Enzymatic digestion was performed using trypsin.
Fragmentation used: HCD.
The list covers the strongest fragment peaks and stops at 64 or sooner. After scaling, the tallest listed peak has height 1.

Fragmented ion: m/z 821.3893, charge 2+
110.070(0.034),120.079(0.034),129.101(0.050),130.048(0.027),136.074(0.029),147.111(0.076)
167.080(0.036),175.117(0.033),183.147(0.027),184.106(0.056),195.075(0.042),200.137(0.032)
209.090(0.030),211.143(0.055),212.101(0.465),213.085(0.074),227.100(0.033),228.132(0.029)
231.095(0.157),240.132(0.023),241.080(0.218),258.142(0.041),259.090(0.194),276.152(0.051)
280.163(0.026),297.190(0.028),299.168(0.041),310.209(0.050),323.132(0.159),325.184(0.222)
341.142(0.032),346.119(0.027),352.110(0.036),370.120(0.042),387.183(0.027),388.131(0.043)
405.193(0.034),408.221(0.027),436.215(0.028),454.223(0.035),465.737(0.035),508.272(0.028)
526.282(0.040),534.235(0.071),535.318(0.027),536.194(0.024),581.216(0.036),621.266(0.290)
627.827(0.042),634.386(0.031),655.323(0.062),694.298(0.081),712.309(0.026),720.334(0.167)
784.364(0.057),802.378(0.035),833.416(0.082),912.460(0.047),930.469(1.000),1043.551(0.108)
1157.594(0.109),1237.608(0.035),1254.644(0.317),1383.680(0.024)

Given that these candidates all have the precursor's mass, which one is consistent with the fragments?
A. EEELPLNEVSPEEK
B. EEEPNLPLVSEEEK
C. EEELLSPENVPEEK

Selected: B, EEEPNLPLVSEEEK.

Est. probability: 90%
Peak assignments: 129.101 (y1-H2O) | 147.111 (y1) | 183.147 (int. LP-CO) | 184.106 (int. PN-CO) | 200.137 (int. NL-CO) | 209.090 (int. EP-H2O) | 211.143 (int. LP) | 212.101 (int. PN) | 227.100 (int. EP) | 228.132 (int. NL) | 231.095 (a2) | 241.080 (b2-H2O) | 258.142 (y2-H2O) | 259.090 (b2) | 276.152 (y2) | 310.209 (int. PLV) | 323.132 (int. EPN-H2O) | 325.184 (int. PNL) | 341.142 (int. EPN) | 346.119 (int. SEE) | 370.120 (b3-H2O) | 387.183 (y3-H2O) | 388.131 (b3) | 405.193 (y3) | 454.223 (int. EPNL) | 465.737 (y8++) | 526.282 (int. PLVSE) | 534.235 (y4) | 535.318 (int. PNLPL) | 581.216 (b5-H2O) | 621.266 (y5) | 627.827 (y11++) | 634.386 (int. PNLPLV) | 655.323 (int. PLVSEE) | 694.298 (b6-H2O) | 712.309 (b6) | 720.334 (y6) | 833.416 (y7) | 912.460 (y8-H2O) | 930.469 (y8) | 1043.551 (y9) | 1157.594 (y10) | 1237.608 (y11-NH3) | 1254.644 (y11) | 1383.680 (y12)